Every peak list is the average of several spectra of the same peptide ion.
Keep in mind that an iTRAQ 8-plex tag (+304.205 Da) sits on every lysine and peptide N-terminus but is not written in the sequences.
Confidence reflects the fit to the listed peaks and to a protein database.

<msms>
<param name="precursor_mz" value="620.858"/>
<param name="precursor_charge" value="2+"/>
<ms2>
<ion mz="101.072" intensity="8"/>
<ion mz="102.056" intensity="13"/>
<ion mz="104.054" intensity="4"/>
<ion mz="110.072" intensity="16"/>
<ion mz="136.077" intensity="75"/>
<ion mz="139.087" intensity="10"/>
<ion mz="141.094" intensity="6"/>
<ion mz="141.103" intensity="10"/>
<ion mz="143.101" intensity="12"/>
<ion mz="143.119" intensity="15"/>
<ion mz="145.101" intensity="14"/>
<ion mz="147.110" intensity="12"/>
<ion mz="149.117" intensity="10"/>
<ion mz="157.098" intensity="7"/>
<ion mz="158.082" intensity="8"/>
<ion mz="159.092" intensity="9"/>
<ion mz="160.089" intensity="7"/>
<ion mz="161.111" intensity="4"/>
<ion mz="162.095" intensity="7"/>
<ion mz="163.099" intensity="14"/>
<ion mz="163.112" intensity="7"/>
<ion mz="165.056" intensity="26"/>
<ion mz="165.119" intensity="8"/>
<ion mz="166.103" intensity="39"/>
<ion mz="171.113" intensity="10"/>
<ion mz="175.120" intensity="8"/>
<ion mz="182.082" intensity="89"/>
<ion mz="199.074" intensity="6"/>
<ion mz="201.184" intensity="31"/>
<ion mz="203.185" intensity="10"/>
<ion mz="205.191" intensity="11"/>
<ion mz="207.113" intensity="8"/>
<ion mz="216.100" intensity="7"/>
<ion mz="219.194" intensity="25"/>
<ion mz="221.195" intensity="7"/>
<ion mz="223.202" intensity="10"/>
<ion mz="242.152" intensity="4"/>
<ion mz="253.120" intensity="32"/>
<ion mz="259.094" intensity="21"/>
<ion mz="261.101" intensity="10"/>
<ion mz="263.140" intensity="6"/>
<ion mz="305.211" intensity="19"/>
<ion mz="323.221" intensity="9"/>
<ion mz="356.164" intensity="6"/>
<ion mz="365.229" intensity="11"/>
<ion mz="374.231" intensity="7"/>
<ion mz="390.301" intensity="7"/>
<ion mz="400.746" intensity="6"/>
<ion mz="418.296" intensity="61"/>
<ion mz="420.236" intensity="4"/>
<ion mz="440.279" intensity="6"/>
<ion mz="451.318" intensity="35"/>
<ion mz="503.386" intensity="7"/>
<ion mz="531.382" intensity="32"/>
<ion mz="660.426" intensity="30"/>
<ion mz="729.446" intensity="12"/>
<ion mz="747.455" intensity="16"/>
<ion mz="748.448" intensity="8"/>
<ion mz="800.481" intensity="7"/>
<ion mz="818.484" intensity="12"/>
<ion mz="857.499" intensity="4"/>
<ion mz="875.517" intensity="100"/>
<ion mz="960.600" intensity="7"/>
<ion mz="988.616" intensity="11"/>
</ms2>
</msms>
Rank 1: LLESAGIAY (very strong, 99%)
Modifications: only the fixed ones; Theoretical neutral mass: 1239.7018 Da; Protein's organism: Escherichia coli
Peak labels:
102.056	immonium E
136.077	immonium Y
143.119	internal-GI-CO
171.113	internal-GI
182.082	y1
216.100	internal-SAG
242.152	internal-AGI
253.120	y2
305.211	tag ion
390.301	a1
418.296	b1
503.386	a2
531.382	b2
660.426	b3
729.446	b4-H2O
747.455	b4
748.448	b4 13C
800.481	b5-H2O
818.484	b5
857.499	b6-H2O
875.517	b6
960.600	a7
988.616	b7

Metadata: Material from Escherichia coli was analysed. The experiment used HCD for fragmentation.